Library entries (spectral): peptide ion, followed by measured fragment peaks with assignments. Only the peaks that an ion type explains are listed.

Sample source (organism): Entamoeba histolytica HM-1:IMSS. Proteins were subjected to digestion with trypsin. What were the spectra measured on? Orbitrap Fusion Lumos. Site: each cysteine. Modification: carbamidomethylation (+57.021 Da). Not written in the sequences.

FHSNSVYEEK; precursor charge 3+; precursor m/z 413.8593
[
129.102(48.39%) [y1-H2O]
130.086(25.24%) [y1-NH3]
136.076(100.00%) [imm Y]
147.113(40.72%) [y1]
159.113(3.62%) [internal SV-CO]
187.108(3.96%) [internal SV]
257.141(5.78%) [a2]
258.145(33.67%) [y2-H2O]
259.094(3.31%) [internal EE]
265.118(16.63%) [internal YE-CO]
276.155(23.17%) [y2]
278.120(6.21%) [b5-H2O 2+]
284.635(5.55%) [y4 2+]
285.134(36.11%) [b2]
289.113(3.47%) [internal SNS]
293.113(17.13%) [internal YE]
372.168(7.15%) [b3]
387.187(22.20%) [y3-H2O]
405.197(12.62%) [y3]
426.171(3.63%) [internal HSNS]
468.200(4.59%) [b4-H2O]
486.210(6.63%) [b4]
545.245(3.68%) [a5]
555.230(24.28%) [b5-H2O]
568.262(58.54%) [y4]
573.241(29.76%) [b5]
]
Reliability: high

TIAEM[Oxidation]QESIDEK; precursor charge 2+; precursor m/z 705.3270
[
147.113(8.12%) [y1]
157.134(1.09%) [internal IA-CO]
173.092(5.06%) [internal AE-CO]
185.128(1.29%) [internal IA]
187.144(100.00%) [a2]
201.087(4.90%) [internal AE]
215.139(27.83%) [b2]
245.076(1.00%) [internal DE]
258.108(2.50%) [internal QE]
258.145(7.02%) [y2-H2O]
259.075(2.57%) [internal EM[Oxidation]-H2O]
276.101(3.90%) [internal M[Oxidation]Q]
276.155(9.97%) [y2]
277.085(1.28%) [internal EM[Oxidation]]
286.176(6.39%) [b3]
330.112(1.56%) [internal AEM[Oxidation]-H2O]
348.122(3.02%) [internal AEM[Oxidation]]
373.173(1.47%) [y3-H2O]
387.133(1.39%) [internal EM[Oxidation]Q-H2O]
391.182(10.17%) [y3]
405.144(2.95%) [internal EM[Oxidation]Q]
415.219(2.45%) [b4]
466.225(1.55%) [y8-CH4SO 2+]
476.182(1.29%) [internal AEM[Oxidation]Q]
498.221(3.61%) [y8 2+]
504.266(4.04%) [y4]
534.185(1.11%) [internal EM[Oxidation]QE]
566.262(2.02%) [y10-CH4SO 2+]
591.299(16.55%) [y5]
598.262(1.39%) [y10 2+]
702.330(1.74%) [y6-H2O]
720.344(9.03%) [y6]
830.390(2.45%) [y7-H2O]
831.375(6.35%) [y7-NH3]
848.401(8.33%) [y7]
931.437(6.28%) [y8-CH4SO]
995.434(10.23%) [y8]
1060.474(5.77%) [y9-CH4SO]
1106.460(1.33%) [y9-H2O]
1124.477(6.35%) [y9]
1131.515(20.83%) [y10-CH4SO]
1177.502(1.86%) [y10-H2O]
1195.514(25.56%) [y10]
]
Reliability: high

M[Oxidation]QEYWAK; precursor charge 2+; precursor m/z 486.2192
[
102.055(16.24%) [imm E]
129.102(100.00%) [y1-H2O]
130.086(49.13%) [y1-NH3]
136.076(55.90%) [imm Y]
147.113(83.85%) [y1]
159.091(29.01%) [imm W]
200.139(8.42%) [y2-H2O]
201.124(6.41%) [y2-NH3]
212.103(19.48%) [b2-CH4SO]
218.150(41.53%) [y2]
259.075(6.19%) [b2-NH3]
276.101(11.76%) [b2]
284.148(5.10%) [y4 2+]
387.205(9.33%) [y3-NH3]
404.229(21.74%) [y3]
405.144(9.67%) [b3]
421.189(8.48%) [internal YWA]
454.219(17.90%) [prec-CH4SO 2+]
477.705(7.67%) [prec-NH3 2+]
504.210(5.01%) [b4-CH4SO]
567.292(29.46%) [y4]
678.321(7.38%) [y5-H2O]
696.332(27.32%) [y5]
807.365(34.15%) [y6-NH3]
824.388(7.98%) [y6]
]
Reliability: high

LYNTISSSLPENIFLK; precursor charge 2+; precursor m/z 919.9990
[
187.144(2.99%) [internal TI-CO]
188.103(9.81%) [internal NT-CO]
197.128(4.69%) [internal TI-H2O]
198.087(17.42%) [internal NT-H2O]
201.123(5.04%) [internal IS]
215.139(5.24%) [internal TI]
216.098(23.79%) [internal NT]
227.103(7.12%) [internal PE]
244.093(2.68%) [internal EN]
249.160(40.28%) [a2]
260.197(8.67%) [y2]
277.155(35.18%) [b2]
278.113(12.24%) [internal YN]
311.171(11.07%) [internal NTI-H2O]
329.182(9.48%) [internal NTI]
341.145(18.21%) [internal PEN]
357.177(4.86%) [internal ENI]
361.151(13.32%) [internal YNT-H2O]
379.162(9.47%) [internal YNT]
391.198(19.56%) [b3]
407.265(19.64%) [y3]
416.213(3.20%) [internal NTIS]
454.230(18.24%) [internal LPEN]
464.250(6.44%) [a4]
474.235(39.23%) [b4-H2O]
492.245(27.64%) [b4]
520.350(6.93%) [y4]
577.334(5.26%) [a5]
587.319(12.15%) [b5-H2O]
588.307(3.30%) [b5-NH3]
601.298(12.92%) [internal PENIF]
605.330(4.34%) [b5]
634.393(12.28%) [y5]
674.351(4.63%) [b6-H2O]
714.380(10.85%) [internal PENIFL]
843.462(5.60%) [y7-NH3]
848.415(2.71%) [b8-H2O]
860.487(95.36%) [y7]
973.571(18.46%) [y8]
1060.603(20.65%) [y9]
1147.635(28.15%) [y10]
1216.662(5.95%) [y11-H2O]
1217.650(5.10%) [y11-NH3]
1234.667(100.00%) [y11]
1347.750(23.41%) [y12]
1448.799(11.94%) [y13]
1562.841(6.27%) [y14]
]
Reliability: high